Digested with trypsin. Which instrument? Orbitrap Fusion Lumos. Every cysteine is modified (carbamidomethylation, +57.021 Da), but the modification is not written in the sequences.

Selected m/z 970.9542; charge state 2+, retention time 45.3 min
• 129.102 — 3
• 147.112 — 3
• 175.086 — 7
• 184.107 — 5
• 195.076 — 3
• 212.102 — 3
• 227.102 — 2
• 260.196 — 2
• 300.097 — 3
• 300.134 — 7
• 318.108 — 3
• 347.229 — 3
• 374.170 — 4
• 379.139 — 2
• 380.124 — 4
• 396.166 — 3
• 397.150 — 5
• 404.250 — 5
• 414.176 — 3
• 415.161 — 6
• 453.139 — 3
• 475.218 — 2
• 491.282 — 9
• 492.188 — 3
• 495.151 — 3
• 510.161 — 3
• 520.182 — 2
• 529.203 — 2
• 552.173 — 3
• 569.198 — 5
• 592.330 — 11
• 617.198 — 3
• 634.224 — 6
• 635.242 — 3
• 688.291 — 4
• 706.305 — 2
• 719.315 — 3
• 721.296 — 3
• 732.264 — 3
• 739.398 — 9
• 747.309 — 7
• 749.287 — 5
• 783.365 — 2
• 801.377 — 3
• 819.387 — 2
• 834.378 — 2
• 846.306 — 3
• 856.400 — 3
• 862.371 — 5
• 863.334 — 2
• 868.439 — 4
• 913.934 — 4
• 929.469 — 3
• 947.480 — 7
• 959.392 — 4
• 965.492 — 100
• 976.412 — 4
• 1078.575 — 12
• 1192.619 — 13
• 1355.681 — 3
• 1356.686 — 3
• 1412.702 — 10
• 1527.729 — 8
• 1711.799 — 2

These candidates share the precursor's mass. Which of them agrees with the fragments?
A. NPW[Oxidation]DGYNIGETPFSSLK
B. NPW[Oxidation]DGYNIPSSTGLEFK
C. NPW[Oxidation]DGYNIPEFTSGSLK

C fits best. Series b and y, matched ions: 16 for A, 15 for B and 21 for C.

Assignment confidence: very likely, 90%
Peak annotations:
147.112 → y1
260.196 → y2
347.229 → y3
404.250 → y4
491.282 → y5
592.330 → y6
739.398 → y7
868.439 → y8
965.492 → y9
1078.575 → y10
1192.619 → y11
1355.681 → y12
1412.702 → y13
1527.729 → y14
913.934 → y16²⁺
212.102 → b2
414.176 → b3
529.203 → b4
749.287 → b6
863.334 → b7
976.412 → b8
129.102 → y1-H2O
947.480 → y9-H2O
1711.799 → y15-H2O
856.400 → y15-H2O²⁺
195.076 → b2-NH3
396.166 → b3-H2O
397.150 → b3-NH3
569.198 → b5-NH3
732.264 → b6-NH3
846.306 → b7-NH3
959.392 → b8-NH3
184.107 → a2
721.296 → a6
227.102 → int. PE
300.134 → int. PW[Oxidation]
318.108 → int. W[Oxidation]D
374.170 → int. PEF
415.161 → int. PW[Oxidation]D
475.218 → int. PEFT
635.242 → int. PW[Oxidation]DGY
1356.686 → y12 isotope